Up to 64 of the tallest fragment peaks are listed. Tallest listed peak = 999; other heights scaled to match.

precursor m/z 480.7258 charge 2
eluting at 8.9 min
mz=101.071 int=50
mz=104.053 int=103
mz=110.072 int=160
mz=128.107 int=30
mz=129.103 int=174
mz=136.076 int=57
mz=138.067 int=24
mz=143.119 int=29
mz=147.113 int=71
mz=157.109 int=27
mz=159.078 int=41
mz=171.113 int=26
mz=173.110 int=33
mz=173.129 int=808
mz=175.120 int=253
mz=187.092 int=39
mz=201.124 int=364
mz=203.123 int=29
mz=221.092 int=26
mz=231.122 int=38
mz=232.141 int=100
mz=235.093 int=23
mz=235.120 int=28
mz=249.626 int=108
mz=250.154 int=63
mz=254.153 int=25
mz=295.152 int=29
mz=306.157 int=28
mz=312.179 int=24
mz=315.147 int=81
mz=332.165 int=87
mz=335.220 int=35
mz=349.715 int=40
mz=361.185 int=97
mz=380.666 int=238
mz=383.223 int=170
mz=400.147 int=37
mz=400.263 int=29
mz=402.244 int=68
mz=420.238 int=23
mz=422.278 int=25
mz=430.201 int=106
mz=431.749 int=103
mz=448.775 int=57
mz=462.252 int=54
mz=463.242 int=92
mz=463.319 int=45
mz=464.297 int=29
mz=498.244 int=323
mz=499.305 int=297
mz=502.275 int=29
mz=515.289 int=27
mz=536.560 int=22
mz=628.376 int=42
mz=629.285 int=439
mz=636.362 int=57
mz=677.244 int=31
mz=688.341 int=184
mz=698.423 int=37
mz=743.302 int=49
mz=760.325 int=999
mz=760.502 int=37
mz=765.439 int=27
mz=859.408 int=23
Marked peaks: Imm-M (104.053), Imm-H (110.072), y1-18 (157.109), a2 (173.129), y1 (175.120), b2 (201.124), y2 (232.141), y4(2+) (249.626), y5(2+) (315.147), b3 (332.165), y3 (361.185), y6(2+) (380.666), int MMH (400.147), y7(2+) (430.201), y4 (498.244), y5 (629.285), y6-17 (743.302), y6 (760.325)
Peptide call: TVMMHEGR
Certainty: high
Elemental formula: C38H65N13O12S2 | Explained intensity: 64% | Neutral mass: 959.437 Da | Order not shown by the fragments: none

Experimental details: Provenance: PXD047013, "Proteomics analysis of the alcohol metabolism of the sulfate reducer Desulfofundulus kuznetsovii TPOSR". Organism of origin: Desulfofundulus sp. TPOSR. Sample conditions: strain: TPOSR (DSM 110707); genome: GCF_011393055.1; material: cells; treatment: lactate (20 mM) as electron donor; time: mid-exponential phase. Digestion: trypsin. The peptide ions were fragmented by HCD; the mass spectrometer was Orbitrap Exploris 480.